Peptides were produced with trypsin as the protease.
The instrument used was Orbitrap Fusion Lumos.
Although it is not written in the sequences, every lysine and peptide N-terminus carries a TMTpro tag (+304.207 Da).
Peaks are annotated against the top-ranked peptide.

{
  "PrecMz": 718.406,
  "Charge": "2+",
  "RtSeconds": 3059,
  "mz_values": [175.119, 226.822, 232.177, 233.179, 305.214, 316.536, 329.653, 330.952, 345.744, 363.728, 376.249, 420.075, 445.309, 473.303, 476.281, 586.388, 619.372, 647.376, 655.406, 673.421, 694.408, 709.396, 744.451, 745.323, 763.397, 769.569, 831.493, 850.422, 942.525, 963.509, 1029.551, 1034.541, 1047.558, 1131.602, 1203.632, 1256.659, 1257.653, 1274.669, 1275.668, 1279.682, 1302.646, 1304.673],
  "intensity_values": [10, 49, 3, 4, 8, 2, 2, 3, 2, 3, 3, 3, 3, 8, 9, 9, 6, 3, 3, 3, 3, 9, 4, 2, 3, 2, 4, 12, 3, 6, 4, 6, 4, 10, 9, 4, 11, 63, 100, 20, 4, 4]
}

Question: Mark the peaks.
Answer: 175.119 = y(1), 305.214 = intact tag, 445.309 = a(2), 473.303 = b(2), 476.281 = y(4), 586.388 = b(3), 655.406 = b(4)-H2O, 673.421 = b(4), 709.396 = parent-H2O 2+, 744.451 = b(5), 763.397 = y(7), 831.493 = b(6), 850.422 = y(8), 942.525 = b(7)-H2O, 963.509 = y(9), 1029.551 = b(8)-H2O, 1034.541 = y(10), 1047.558 = b(8)

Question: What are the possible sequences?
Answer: PAISASESITR (99%)

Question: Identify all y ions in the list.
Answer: y1, y4, y7, y8, y9 and y10.

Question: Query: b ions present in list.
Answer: b2, b3, b4, b5, b6 and b8.

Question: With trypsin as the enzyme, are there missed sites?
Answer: Zero missed sites.